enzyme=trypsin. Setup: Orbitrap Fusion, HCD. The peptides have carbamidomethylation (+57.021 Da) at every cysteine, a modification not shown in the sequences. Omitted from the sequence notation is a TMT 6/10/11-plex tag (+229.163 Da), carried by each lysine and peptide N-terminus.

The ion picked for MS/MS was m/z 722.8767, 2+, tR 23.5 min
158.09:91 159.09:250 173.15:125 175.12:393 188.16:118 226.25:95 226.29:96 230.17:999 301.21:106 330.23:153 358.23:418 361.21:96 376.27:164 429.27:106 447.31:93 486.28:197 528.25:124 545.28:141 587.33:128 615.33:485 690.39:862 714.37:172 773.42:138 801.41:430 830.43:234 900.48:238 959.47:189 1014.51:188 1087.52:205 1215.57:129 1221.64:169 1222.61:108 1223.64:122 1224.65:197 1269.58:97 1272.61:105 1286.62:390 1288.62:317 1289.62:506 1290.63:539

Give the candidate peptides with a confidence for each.
QQEWVNQQR
P(correct): 99%
Lower-ranked matches: none close

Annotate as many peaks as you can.
158.09 y1-NH3+, 159.09 immonium W, 175.12 y1+, 230.17 cleaved tag, 330.23 a1+, 358.23 b1+, 486.28 b2+, 528.25 y4-NH3+, 545.28 y4+, 587.33 a3+, 615.33 b3+, 714.37 precursor-NH3++, 773.42 a4+, 801.41 b4+, 830.43 y6+, 900.48 b5+, 959.47 y7+, 1014.51 b6+, 1087.52 y8+

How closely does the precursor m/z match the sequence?
The error is -2.3 ppm, given a calculated m/z of 722.8784.

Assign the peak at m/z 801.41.
It is b4+ at m/z 801.41: the first 4 residues (QQEW), charge 1+.